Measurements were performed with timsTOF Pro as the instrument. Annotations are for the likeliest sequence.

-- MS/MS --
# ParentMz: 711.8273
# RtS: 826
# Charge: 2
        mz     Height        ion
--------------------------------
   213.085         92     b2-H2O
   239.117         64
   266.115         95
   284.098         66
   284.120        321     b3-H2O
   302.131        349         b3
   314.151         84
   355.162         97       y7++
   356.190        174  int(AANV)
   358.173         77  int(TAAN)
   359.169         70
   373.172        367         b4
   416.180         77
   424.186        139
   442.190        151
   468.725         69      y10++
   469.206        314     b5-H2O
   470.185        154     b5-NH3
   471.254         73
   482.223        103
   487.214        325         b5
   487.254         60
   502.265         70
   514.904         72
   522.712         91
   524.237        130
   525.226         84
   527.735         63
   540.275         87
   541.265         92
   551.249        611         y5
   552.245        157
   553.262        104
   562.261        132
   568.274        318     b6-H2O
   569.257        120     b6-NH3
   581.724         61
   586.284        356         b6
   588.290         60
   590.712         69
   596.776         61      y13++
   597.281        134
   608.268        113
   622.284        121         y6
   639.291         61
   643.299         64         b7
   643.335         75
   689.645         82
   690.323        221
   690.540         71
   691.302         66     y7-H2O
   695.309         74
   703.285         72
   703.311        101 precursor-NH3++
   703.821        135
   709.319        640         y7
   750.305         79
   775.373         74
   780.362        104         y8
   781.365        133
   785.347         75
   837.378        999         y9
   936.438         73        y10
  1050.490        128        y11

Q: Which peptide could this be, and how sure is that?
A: ETAANVGASAKSGME
Reliability: firm, 99%

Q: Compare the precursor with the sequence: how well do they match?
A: The calculated m/z equals 711.8301; accordingly, the error equals -3.9 ppm.

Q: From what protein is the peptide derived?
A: LEA 4 protein (LOC101506718, E7BSD7, Cicer arietinum), residues 13 to 27; it is shared, with other genes numbering 1.